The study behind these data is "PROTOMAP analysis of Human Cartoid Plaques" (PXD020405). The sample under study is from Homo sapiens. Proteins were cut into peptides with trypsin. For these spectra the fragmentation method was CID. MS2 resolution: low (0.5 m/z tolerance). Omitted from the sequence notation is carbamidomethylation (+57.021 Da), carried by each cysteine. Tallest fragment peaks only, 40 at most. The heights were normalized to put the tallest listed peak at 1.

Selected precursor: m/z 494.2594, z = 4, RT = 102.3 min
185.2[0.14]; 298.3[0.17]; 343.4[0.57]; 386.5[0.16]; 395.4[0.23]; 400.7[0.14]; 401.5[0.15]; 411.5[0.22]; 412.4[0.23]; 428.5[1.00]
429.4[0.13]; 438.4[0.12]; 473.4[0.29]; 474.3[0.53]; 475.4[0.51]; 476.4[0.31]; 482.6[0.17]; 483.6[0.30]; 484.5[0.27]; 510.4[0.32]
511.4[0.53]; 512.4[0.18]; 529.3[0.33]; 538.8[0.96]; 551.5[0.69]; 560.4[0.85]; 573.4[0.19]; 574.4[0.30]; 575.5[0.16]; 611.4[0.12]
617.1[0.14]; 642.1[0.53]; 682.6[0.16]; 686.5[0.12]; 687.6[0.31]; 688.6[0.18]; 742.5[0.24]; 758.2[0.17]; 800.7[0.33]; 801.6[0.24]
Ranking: {"LVQAAQMLQSDPYSVPAR": 0.90}
Calculated monoisotopic mass: 1973.0040 Da; Bond coverage: 7 of 17; Source protein: Vinculin (VCL, P18206); Protein positions: 88-105; Neutral mass: 1973.008 Da; Residues whose order the peaks leave open: L1-A4, A5-Q6, Q9-P12, S14-V15, P16-R18
Fragment annotation:
185.2[0.14] a(2); 298.3[0.17] none; 343.4[0.57] y(3); 386.5[0.16] none; 395.4[0.23] b(4)-NH3 or y(7)++; 400.7[0.14] none; 401.5[0.15] none; 411.5[0.22] none; 412.4[0.23] b(4); 428.5[1.00] none
429.4[0.13] none; 438.4[0.12] none; 473.4[0.29] none; 474.3[0.53] none; 475.4[0.51] none; 476.4[0.31] none; 482.6[0.17] none; 483.6[0.30] b(5) or b(9)-H2O++; 484.5[0.27] none; 510.4[0.32] none
511.4[0.53] none; 512.4[0.18] none; 529.3[0.33] y(5); 538.8[0.96] none; 551.5[0.69] none; 560.4[0.85] y(10)++; 573.4[0.19] none; 574.4[0.30] none; 575.5[0.16] none; 611.4[0.12] b(6)
617.1[0.14] y(11)++; 642.1[0.53] b(12)++; 682.6[0.16] y(12)++; 686.5[0.12] none; 687.6[0.31] none; 688.6[0.18] none; 742.5[0.24] b(7); 758.2[0.17] b(14)-H2O++; 800.7[0.33] none; 801.6[0.24] none